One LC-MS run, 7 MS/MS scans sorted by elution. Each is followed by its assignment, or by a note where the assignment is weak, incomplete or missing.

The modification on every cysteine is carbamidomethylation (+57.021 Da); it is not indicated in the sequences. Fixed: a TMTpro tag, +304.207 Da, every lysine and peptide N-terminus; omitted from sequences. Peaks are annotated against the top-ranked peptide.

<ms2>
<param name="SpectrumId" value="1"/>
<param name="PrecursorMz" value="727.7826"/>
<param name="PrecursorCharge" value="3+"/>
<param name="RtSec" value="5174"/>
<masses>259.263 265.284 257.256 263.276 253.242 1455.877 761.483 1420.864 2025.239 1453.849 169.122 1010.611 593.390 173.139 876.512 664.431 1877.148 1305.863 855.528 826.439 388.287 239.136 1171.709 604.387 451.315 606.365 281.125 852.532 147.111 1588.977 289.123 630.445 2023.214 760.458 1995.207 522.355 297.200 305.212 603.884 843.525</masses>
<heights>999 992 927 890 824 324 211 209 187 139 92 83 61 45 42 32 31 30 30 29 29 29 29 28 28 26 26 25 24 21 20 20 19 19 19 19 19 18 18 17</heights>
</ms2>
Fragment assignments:
mz,ion
451.315,y1+ +K
522.355,y2+ +A
593.390,y3+ +A
297.200,y3++
664.431,y4+ +A
761.483,y5+ +P
876.512,y6+ +D
1171.709,y9+ +PVV
603.884,b6++
1305.863,b7+ +V
1420.864,b8+ +D
1588.977,b10+ +PA
843.525,y11-NH3++
305.212,whole tag
Proposed peptide: SSVKPVVDPAAAK (prob. 90%)
Intensity explained: 11% | Cleavages seen: 8 of 12 | Source protein: Anamorsin (Ciapin1, G3HIL4)

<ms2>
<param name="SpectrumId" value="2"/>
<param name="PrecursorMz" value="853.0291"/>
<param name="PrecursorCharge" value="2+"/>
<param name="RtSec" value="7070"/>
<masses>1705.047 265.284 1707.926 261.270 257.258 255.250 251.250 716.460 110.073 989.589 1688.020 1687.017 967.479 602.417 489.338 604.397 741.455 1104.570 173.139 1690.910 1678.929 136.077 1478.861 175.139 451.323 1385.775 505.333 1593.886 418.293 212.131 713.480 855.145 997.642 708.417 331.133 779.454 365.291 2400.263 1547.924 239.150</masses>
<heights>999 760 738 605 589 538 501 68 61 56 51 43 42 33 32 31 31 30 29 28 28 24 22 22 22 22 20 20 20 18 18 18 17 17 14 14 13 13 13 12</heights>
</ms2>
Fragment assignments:
mz,ion
451.323,y1+ +K
708.417,y3+ +QE
779.454,y4+ +A
989.589,y6+ +PL
418.293,b1+ +L
489.338,b2+ +A
602.417,b3+ +L
716.460,b4+ +N
997.642,b7+ +PLA
1705.047,p+
Proposed peptide: LALNPLAQEK (prob. 90%)
Intensity explained: 23% | Cleavages seen: 7 of 9

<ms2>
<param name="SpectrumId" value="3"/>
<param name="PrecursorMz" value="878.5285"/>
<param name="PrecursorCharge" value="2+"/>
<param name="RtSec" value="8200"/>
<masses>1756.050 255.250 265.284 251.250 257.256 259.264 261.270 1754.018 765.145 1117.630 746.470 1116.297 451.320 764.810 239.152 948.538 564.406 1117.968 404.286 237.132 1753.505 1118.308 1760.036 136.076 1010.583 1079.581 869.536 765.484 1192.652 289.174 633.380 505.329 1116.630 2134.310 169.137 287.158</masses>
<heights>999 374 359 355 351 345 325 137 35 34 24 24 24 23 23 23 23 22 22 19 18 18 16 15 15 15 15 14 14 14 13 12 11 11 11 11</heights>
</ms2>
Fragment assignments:
mz,ion
451.320,y1+ +K
564.406,y2+ +L
1010.583,y6+
404.286,b1+ +V
505.329,b2+ +T
633.380,b3+ +Q
746.470,b4+ +I
948.538,b6+ +SD
1079.581,b7+ +M
1192.652,b8+ +I
869.536,p-H2O++
1756.050,p+
Proposed peptide: VTQISDMILK (prob. 90%)
Intensity explained: 32% | Cleavages seen: 8 of 9 | Source protein: Kinesin-like protein KIF11 (LOC113839111, A0A9J7HDL4)

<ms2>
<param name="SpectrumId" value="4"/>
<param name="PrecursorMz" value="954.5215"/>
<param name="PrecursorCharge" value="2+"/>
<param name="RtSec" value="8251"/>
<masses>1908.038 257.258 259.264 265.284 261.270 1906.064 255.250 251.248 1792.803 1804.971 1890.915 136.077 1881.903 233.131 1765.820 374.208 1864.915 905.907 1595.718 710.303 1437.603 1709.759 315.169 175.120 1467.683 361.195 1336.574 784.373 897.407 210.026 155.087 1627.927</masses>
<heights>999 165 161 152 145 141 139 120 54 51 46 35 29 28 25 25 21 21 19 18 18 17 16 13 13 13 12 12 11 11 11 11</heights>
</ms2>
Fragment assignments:
mz,ion
175.120,y1+ +R
1908.038,p+
Proposed peptide: MGVLGLCNTLAIEGR (prob. 60%) / something unlisted (prob. 40%)

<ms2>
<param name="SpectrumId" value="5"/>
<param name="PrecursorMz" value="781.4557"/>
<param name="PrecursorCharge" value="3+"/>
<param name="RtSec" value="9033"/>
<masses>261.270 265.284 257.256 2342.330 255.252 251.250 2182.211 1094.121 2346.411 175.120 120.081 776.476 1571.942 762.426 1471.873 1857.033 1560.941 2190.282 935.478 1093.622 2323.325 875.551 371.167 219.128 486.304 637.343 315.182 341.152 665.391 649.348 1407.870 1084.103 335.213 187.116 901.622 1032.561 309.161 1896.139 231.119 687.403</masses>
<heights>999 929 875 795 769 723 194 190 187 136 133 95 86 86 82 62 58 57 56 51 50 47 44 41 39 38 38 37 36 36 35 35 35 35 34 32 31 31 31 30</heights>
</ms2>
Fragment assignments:
mz,ion
175.120,y1+ +R
486.304,y4+ +PLT
1407.870,y10+
935.478,b6+
1857.033,b12+
2342.330,p+
120.081,immonium F
Proposed peptide: MAELADVFSGVKPLTR (prob. 60%) / something unlisted (prob. 40%)

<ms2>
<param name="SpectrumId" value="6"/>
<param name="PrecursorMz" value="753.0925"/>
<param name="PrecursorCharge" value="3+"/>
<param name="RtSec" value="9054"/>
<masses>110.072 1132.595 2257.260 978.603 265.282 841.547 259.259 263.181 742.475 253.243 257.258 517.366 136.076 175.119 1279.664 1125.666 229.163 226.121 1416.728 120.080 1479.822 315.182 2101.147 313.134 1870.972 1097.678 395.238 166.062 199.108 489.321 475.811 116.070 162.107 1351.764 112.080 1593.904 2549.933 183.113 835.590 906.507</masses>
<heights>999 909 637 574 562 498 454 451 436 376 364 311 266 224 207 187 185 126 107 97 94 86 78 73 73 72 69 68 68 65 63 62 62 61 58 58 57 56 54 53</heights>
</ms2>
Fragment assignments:
mz,ion
175.119,y1+ +R
906.507,y7+
1132.595,y9+ +PE
1279.664,y10+ +F
1416.728,y11+ +H
517.366,b2+ +LV
742.475,b4+ +PQ
841.547,b5+ +V
978.603,b6+ +H
1125.666,b7+ +F
1351.764,b9+ +PE
1479.822,b10+ +Q
1097.678,a7+
2257.260,p+
110.072,immonium H
120.080,immonium F
136.076,immonium Y
Proposed peptide: LVPQVHFPEQIYDVIR (prob. 99%)
Intensity explained: 62% | Cleavages seen: 8 of 15 | Source protein: Neutral cholesterol ester hydrolase 1 (Nceh1, G3H6H1)

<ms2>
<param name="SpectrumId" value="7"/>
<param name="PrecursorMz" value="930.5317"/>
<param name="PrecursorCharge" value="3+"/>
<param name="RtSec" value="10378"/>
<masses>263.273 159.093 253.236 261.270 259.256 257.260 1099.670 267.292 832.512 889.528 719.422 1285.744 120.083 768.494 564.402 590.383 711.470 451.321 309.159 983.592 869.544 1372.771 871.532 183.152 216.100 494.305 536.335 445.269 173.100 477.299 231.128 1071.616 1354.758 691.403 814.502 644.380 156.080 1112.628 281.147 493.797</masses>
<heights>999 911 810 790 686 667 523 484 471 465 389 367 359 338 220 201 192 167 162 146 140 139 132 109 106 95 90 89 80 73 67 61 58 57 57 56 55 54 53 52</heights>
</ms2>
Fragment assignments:
mz,ion
451.321,y1+ +K
564.402,y2+ +L
711.470,y3+ +F
768.494,y4+ +G
869.544,y5+ +T
983.592,y6+ +N
477.299,b2+ +TA
590.383,b3+ +I
719.422,b4+ +E
832.512,b5+ +L
889.528,b6+ +G
1099.670,b8+ +PL
1285.744,b9+ +W
1372.771,b10+ +S
1112.628,y7-H2O+
814.502,b5-H2O+
871.532,b6-H2O+
1354.758,b10-H2O+
216.100,internal NT
120.083,immonium F
159.093,immonium W
Proposed peptide: TAIELGPLWSSSLFNTGFLK (prob. 99%)
Intensity explained: 50% | Cleavages seen: 14 of 19

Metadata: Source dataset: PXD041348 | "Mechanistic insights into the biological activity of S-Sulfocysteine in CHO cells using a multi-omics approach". Organism: Cricetulus griseus. Sample conditions: run type: fraction series; strain: CHO-K1 GS; material: cells; extract: tryptic peptides, high pH reversed-phase fraction; fraction: fraction 4. The protein sample was treated with trypsin for digestion. Spectrometer: timsTOF Pro.